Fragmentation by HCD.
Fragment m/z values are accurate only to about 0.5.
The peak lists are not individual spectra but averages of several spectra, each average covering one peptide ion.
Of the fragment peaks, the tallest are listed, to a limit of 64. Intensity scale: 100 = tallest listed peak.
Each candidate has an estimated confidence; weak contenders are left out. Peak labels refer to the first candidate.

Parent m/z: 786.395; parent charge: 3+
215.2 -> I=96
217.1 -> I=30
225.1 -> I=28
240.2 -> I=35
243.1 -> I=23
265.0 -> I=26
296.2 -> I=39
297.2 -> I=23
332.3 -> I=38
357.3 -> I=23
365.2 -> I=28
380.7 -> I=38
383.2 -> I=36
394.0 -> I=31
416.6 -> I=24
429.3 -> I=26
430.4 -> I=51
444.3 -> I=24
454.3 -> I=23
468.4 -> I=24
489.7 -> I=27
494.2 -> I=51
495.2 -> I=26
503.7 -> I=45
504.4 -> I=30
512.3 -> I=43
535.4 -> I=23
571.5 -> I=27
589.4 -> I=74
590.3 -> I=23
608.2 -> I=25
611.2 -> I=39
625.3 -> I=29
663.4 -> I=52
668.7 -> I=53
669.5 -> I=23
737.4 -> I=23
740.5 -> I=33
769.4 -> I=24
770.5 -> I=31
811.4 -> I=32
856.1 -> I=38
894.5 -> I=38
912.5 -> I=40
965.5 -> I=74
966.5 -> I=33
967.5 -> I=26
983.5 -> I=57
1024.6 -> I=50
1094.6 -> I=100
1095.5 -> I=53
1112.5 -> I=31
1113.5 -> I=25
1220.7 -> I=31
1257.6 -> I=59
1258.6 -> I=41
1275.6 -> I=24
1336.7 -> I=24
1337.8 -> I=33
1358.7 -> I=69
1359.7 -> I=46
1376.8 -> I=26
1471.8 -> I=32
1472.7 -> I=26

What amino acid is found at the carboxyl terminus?
Lysine [K].

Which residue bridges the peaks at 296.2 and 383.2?
The match is serine (S): gap 87.0, residue mass 87.0.

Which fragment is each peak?
625.3: y5+, 740.5: y6+, 811.4: y7+, 912.5: y8+, 983.5: y9+, 1112.5: y10+, 1275.6: y11+, 1376.8: y12+, 225.1: b2+, 296.2: b3+, 383.2: b4+, 512.3: b5+, 365.2: b4-H2O+, 494.2: b5-H2O+, 737.4: b8-H2O+, 1113.5: y10+ 13C

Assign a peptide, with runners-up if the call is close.
E[-18.0106]LASEVGSLLTYEATADL[+6.0201]ETEK (near certain, 99%)

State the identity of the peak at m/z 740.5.
The ion y6+ accounts for m/z 740.5: the last 6 residues (DLETEK), charge 1+.

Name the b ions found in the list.
b2, b3, b4 and b5.

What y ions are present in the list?
y5, y6, y7, y8, y9, y10, y11 and y12.